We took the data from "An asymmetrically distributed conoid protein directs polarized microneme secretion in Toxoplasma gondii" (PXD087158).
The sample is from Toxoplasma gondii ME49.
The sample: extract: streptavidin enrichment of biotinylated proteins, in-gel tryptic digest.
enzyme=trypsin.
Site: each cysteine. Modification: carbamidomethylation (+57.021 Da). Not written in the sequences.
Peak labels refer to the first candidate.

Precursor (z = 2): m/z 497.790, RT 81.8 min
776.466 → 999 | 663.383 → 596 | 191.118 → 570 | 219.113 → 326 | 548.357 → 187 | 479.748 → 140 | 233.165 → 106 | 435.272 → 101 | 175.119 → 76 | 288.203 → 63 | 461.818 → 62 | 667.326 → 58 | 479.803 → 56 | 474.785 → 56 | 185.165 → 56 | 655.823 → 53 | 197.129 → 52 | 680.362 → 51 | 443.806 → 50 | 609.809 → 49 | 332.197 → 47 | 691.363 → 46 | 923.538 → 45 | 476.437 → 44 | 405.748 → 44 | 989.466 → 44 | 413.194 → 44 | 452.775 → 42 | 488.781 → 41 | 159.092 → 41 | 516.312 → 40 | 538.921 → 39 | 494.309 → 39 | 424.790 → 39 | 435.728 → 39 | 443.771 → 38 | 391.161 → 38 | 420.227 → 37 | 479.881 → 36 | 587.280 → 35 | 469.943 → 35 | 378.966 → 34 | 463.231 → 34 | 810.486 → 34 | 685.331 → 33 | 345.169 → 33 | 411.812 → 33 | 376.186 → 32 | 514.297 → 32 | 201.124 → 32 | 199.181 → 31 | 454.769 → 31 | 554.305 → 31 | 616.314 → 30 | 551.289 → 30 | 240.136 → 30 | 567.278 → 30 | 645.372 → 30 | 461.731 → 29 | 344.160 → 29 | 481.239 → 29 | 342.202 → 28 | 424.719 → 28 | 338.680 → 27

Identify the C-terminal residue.
R = arginine.

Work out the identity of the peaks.
175.12 → y(1) +R
288.20 → y(2) +L
435.27 → y(3) +F
548.36 → y(4) +L
663.38 → y(5) +D
776.47 → y(6) +L
923.54 → y(7) +F
219.11 → b(2) +AF
332.20 → b(3) +L
645.37 → y(5)-H2O
191.12 → a(2)
488.78 → precursor-H2O++
342.20 → internal-LDL
376.19 → internal-FLD

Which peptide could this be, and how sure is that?
AFLDLFLR, probability 0.99

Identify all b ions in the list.
b2 and b3.

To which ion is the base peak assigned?
It is y(6) at m/z 776.466: the last 6 residues (LDLFLR), charge 1+.

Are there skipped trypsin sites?
No.

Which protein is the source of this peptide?
Uncharacterized protein (TGME49_258970, S8F418), residues 1465 to 1472.